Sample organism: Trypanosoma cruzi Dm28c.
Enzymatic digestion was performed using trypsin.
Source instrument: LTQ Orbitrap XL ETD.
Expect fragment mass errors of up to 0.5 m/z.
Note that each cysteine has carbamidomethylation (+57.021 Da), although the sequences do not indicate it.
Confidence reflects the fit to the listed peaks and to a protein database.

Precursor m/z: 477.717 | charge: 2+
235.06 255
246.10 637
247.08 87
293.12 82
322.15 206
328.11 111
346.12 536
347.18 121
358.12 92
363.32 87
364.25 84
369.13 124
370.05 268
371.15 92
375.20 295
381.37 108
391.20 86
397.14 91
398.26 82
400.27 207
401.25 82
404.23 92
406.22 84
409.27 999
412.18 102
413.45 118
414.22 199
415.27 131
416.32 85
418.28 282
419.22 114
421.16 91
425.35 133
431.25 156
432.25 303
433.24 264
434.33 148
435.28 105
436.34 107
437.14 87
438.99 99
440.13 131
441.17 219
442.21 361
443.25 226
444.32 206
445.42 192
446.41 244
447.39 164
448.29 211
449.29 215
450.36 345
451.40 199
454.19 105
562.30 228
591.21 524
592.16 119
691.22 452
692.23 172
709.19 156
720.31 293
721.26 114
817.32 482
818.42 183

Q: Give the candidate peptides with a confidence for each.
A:
  HPETDEAR (confidence 95%)

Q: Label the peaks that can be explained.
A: 235.06 b2, 246.10 y2, 346.12 b3-H2O, 358.12 y3-NH3, 375.20 y3, 409.27 y7^2, 591.21 y5, 592.16 y5 iso1, 691.22 b6-H2O, 692.23 b6-H2O iso1, 709.19 b6, 720.31 y6, 721.26 y6 iso1, 817.32 y7, 818.42 y7 iso1